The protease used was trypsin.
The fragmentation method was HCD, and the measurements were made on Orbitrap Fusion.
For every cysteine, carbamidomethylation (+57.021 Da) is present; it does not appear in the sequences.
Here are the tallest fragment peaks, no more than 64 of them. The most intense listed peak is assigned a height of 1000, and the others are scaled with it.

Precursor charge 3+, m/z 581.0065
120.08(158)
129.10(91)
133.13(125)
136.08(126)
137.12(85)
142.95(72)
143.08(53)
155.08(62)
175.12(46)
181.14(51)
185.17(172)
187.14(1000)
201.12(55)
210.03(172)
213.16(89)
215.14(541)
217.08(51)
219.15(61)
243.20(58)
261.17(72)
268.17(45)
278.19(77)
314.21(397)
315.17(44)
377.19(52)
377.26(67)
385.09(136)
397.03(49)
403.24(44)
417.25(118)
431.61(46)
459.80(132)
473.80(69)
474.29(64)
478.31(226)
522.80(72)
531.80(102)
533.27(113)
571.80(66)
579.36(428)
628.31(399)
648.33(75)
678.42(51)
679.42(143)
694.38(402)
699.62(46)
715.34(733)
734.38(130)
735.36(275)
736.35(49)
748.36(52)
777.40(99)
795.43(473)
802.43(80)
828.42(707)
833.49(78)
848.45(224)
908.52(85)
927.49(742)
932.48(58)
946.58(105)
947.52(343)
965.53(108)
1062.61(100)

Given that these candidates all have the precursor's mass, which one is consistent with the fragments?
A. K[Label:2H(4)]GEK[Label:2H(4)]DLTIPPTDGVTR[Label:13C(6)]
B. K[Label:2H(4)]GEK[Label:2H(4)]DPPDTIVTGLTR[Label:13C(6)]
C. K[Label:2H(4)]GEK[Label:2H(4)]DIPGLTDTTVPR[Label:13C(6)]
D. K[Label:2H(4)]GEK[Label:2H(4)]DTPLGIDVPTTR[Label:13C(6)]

It is C, K[Label:2H(4)]GEK[Label:2H(4)]DIPGLTDTTVPR[Label:13C(6)].

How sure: 0.99
Peak assignments: 181.14 (y_1), 261.17 (y_2-NH3), 278.19 (y_2), 377.19 (internal-EK[Label:2H(4)]D), 377.26 (y_3), 417.25 (b_8^2), 473.80 (b_9^2), 478.31 (y_4), 522.80 (y_10-H2O^2), 531.80 (y_10^2), 579.36 (y_5), 679.42 (b_6), 694.38 (y_6), 795.43 (y_7), 833.49 (b_8), 908.52 (y_8), 946.58 (b_9), 947.52 (y_9-H2O), 965.53 (y_9), 1062.61 (y_10)